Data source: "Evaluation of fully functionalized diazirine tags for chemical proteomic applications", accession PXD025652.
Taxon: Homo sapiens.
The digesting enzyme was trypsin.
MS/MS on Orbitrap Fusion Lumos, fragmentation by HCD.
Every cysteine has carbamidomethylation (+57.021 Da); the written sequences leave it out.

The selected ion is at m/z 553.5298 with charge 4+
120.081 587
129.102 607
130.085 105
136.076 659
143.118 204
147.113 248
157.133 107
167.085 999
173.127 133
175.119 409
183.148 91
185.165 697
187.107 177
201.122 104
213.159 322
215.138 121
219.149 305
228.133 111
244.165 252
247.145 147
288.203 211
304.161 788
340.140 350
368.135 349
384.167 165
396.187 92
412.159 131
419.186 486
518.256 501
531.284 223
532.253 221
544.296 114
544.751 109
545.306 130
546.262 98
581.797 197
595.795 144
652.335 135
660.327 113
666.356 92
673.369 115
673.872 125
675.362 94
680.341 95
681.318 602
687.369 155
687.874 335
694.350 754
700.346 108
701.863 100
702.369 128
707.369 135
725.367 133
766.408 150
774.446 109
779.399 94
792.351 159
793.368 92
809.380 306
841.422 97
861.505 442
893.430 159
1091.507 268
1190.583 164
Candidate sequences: {"IVGCSVHKGFAFVQYVN[Deamidated]ER": "high"}
Matched intensity: 37%
Bonds covered: 8 of 18
Source protein: Heterogeneous nuclear ribonucleoproteins C1/C2 (HNRNPC, P07910)
Neutral mass: 2210.090 Da
Marked peaks: immonium F = 120.081, immonium Y = 136.076, y1 = 175.119, a2 = 185.165, b2 = 213.159, y2 = 304.161, y6-H2O++ = 396.187, y3 = 419.186, y4 = 518.256, b12++ = 652.335, y5 = 681.318, b13++ = 701.863, b13++ isotope = 702.369, y6-NH3 = 792.351, y6 = 809.380